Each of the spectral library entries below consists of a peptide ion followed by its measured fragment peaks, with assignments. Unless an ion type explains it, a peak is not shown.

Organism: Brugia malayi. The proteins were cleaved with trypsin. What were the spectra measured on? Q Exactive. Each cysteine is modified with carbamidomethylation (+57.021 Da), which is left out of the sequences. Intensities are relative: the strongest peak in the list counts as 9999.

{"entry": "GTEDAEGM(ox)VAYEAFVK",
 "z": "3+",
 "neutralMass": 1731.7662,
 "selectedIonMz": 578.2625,
 "peakList": {"102.06": [7328, "Imm-E"], "120.08": [5761, "Imm-F"], "129.10": [4699, "y1-H2O"], "130.09": [3213, "y1-NH3"], "131.08": [5122, "a2"], "136.08": [7001, "Imm-Y"], "141.07": [3818, "b2-H2O"], "147.11": [5170, "y1"], "159.08": [6523, "b2"], "187.07": [1833, "internal-DA"], "201.09": [2342, "internal-AE"], "207.11": [2481, "internal-AY-CO"], "219.11": [1531, "internal-AF"], "235.11": [1737, "internal-AY"], "245.08": [1477, "internal-ED"], "246.18": [2832, "y2"], "270.11": [2010, "b3-H2O"], "293.11": [2722, "internal-YE"], "364.15": [3149, "internal-AYE"], "378.70": [1266, "y6++"], "393.25": [1557, "y3"], "464.29": [2932, "y4"], "593.33": [4130, "y5"], "660.24": [1450, "b7"], "756.39": [9999, "y6"], "789.27": [1622, "b8-H2O"], "807.28": [2269, "b8"], "827.43": [7987, "y7"], "926.50": [2278, "y8"]}}
Confidence: 0.99

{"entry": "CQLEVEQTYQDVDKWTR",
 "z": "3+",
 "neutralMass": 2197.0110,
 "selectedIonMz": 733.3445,
 "peakList": {"101.07": [1922, "Imm-Q"], "102.05": [2072, "Imm-E"], "133.04": [5661, "a1"], "136.07": [5683, "Imm-Y"], "175.12": [2090, "y1"], "201.12": [1746, "internal-EV-CO"], "215.14": [1167, "internal-LE-CO"], "229.12": [1252, "internal-EV"], "243.13": [2183, "internal-LE"], "272.07": [2396, "b2-NH3"], "276.16": [1275, "y2"], "289.09": [9999, "b2"], "402.18": [3176, "b3"], "462.24": [1734, "y3"], "531.22": [1560, "b4"], "590.34": [4349, "y4"], "705.36": [1459, "y5"], "727.34": [2880, "p-H2O+++"], "727.67": [4722, "p-NH3+++"], "784.87": [2761, "y12++"], "804.43": [1869, "y6"], "834.40": [3343, "y13++"], "898.92": [4678, "y14++"], "919.46": [2299, "y7"], "955.46": [6810, "y15++"], "1047.52": [2361, "y8"], "1210.58": [1868, "y9"], "1311.62": [1750, "y10"]}}
Confidence: 0.99